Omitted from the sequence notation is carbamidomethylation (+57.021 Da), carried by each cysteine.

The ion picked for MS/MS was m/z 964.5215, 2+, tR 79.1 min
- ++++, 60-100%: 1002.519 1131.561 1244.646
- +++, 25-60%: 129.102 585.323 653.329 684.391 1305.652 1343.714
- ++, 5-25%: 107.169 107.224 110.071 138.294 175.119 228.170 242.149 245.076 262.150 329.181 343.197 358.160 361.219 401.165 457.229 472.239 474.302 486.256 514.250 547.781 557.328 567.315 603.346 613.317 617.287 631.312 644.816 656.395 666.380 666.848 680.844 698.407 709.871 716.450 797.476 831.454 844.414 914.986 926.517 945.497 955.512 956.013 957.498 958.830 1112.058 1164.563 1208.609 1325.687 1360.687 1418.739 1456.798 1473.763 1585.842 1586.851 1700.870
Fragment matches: 175.119: y1 +R, 262.150: y2 +S, 361.219: y3 +V, 474.302: y4 +L, 603.346: y5 +E, 831.454: y7 +DI, 945.497: y8 +N, 1002.519: y9 +G, 1131.561: y10 +E, 1244.646: y11 +L, 1343.714: y12 +V, 1456.798: y13 +L, 1585.842: y14 +E, 1700.870: y15 +D, 914.986: y16 2+ +K, 228.170: b2 +VK, 343.197: b3 +D, 472.239: b4 +E, 585.323: b5 +L, 684.391: b6 +V, 797.476: b7 +L, 926.517: b8 +E, 1325.687: b12, 567.315: b5-H2O, 666.380: b6-H2O, 557.328: a5, 656.395: a6, 955.512: p-H2O 2+, 956.013: p-NH3 2+, 245.076: internal-DE, 358.160: internal-DEL, 457.229: internal-DELV, 486.256: internal-KDEL
Call: VKDELVLEGNDIELVSR (99%)
Modified residues: none
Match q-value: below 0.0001
Taxon: Marchantia polymorpha
Precursor neutral mass: 1927.028 Da
Order not shown by the fragments: D11-I12

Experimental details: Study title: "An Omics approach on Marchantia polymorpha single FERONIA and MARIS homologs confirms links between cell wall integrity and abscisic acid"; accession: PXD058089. Species of origin: Marchantia polymorpha. The enzyme used for digestion was trypsin. For these measurements the instrument was Q Exactive Plus and fragmentation was done by HCD.